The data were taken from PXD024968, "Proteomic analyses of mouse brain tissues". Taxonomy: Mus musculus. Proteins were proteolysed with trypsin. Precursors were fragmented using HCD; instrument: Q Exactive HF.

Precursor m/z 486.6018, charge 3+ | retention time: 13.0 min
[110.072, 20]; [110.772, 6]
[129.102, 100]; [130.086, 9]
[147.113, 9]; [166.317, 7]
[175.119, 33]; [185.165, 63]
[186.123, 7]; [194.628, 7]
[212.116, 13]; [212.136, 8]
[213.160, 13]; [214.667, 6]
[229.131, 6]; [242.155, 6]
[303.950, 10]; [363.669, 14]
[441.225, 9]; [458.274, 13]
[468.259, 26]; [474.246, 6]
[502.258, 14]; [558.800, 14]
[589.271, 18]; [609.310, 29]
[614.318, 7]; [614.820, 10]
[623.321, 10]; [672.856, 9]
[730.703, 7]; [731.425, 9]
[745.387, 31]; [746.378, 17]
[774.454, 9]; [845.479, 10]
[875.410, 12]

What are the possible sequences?
* LVELKEHPAHER (confidence 99%)

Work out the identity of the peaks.
a2 185.165
y1 175.119
y5 609.310
Imm-H 110.072
y6 746.378
y9++ 558.800
y8++ 502.258
b2 213.160
y7 875.410
y10-H2O++ M+1 614.820
y10++ 623.321
y11++ 672.856
y3 441.225
y10-H2O++ 614.318

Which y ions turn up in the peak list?
y1, y3, y5, y6, y7, y8, y9, y10 and y11.

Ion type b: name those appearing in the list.
b2.

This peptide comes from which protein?
Coatomer subunit beta (Copb1, Q9JIF7), residues 305 to 316.

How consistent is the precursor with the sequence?
Error +3.4 ppm vs. calculated m/z 486.6002.